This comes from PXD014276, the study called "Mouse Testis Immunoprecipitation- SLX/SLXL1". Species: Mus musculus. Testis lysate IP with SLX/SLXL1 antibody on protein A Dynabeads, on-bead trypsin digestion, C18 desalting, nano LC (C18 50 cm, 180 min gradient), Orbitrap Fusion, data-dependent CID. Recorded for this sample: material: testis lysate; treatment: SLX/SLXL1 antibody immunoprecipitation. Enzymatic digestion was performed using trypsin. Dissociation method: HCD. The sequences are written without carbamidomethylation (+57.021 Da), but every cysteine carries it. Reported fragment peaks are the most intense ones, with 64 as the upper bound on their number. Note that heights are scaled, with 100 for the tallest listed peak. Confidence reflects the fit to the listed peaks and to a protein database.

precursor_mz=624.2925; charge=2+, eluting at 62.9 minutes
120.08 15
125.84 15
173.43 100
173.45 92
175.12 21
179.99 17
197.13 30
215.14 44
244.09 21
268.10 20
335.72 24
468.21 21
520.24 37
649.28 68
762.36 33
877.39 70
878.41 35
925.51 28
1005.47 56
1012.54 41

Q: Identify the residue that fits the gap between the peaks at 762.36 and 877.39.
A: Difference 115.03, in line with aspartate (D) (residue mass 115.03).

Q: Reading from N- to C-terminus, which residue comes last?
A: That is arginine (R).

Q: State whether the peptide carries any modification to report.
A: None.

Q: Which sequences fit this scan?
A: EIQDLEDTER
How sure: 99%

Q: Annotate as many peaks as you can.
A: y7 (877.39), y5 (649.28), y8 (1005.47), a2 (215.14), y4 (520.24), y6 (762.36), y1 (175.12), internal-QD (244.09), b4-H2O (468.21)

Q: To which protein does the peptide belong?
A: Inactive serine/threonine-protein kinase TEX14 (Tex14, Q7M6U3), residues 1345 to 1354.